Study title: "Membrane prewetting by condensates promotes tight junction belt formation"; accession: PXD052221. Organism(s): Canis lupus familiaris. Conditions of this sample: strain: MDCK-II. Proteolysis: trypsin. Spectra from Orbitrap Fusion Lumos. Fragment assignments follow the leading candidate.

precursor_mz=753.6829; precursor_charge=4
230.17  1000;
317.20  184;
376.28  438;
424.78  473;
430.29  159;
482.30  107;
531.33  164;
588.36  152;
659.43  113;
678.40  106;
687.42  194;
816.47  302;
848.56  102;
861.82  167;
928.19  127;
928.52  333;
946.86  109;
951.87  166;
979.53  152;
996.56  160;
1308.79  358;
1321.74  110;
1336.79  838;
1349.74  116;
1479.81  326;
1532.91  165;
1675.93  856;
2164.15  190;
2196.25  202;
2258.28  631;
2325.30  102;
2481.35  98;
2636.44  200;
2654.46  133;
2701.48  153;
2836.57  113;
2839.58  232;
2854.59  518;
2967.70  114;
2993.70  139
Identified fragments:
376.28: y_1 +K(+229.16)
848.56: y_3 +K(+229.16)D
424.78: y_3 2+
482.30: y_4 2+ +D
1321.74: y_8
1479.81: y_10 +SA
1675.93: y_12 +PV
678.40: y_13 3+ +K(+229.16)
2196.25: y_14 +Y
2325.30: y_15 +E
317.20: b_1 +(+229.16)-S
430.29: b_2 +L
531.33: b_3 +T
588.36: b_4 +G
687.42: b_5 +V
816.47: b_6 +E
979.53: b_7 +Y
1336.79: b_8 +K(+229.16)
1532.91: b_10 +PV
2164.15: b_17
2636.44: b_19 +K(+229.16)D
659.43: a_5
1308.79: a_8
230.17: intact tag
Ranked matches:
#1 (+229.16)-SLTGVEYK(+229.16)PVSATGAEDK(+229.16)DK(+229.16) [99%]
Molecular formula: C122[13C]16H227N27[15N]4O42; Error: +0.9 ppm; Share of listed intensity explained: 68%; Bond coverage: 13 of 19; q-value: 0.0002; From protein: Bifunctional glutamate/proline--tRNA ligase (EPRS1, A0A8P0SFT2); Precursor neutral mass: 3010.702 Da; Residues the ladder does not order: P9-V10, S11-A12, T13-E16, K18-D19